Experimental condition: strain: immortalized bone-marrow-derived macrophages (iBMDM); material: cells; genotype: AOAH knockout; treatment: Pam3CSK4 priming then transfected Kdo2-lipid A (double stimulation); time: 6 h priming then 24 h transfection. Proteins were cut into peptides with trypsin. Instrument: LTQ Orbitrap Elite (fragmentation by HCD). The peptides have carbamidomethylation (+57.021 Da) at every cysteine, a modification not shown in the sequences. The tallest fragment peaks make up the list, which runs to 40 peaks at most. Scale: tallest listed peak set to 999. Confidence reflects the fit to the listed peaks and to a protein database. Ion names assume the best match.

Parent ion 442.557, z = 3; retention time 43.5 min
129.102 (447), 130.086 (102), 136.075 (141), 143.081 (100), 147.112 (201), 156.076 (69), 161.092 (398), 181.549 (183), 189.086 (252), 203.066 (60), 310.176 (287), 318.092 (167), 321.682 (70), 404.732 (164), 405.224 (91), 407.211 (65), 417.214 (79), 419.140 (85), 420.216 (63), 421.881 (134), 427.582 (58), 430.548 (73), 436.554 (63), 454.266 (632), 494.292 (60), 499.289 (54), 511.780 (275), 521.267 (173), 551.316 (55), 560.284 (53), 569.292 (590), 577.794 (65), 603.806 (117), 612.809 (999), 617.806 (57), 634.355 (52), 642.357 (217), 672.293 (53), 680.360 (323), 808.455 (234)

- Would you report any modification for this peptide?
  No reportable modification.

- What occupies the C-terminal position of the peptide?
  Residue: lysine (K).

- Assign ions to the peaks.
  129.10 = y1-H2O, 130.09 = y1-NH3, 136.08 = imm Y, 147.11 = y1, 161.09 = a2, 189.09 = b2, 203.07 = internal SD, 310.18 = y2, 318.09 = internal SDD, 404.73 = y6++, 419.14 = b4, 436.55 = precursor-H2O+++, 454.27 = y7++, 499.29 = internal KEQI, 511.78 = y8++, 551.32 = y4, 560.28 = y9-H2O++, 569.29 = y9++, 603.81 = y10-H2O++, 612.81 = y10++, 680.36 = y5, 808.46 = y6

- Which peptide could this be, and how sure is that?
  TSDDVKEQIYK (99%)

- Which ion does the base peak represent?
  Identity of m/z 612.809: y10++ - the last 10 residues (SDDVKEQIYK), charge 2+.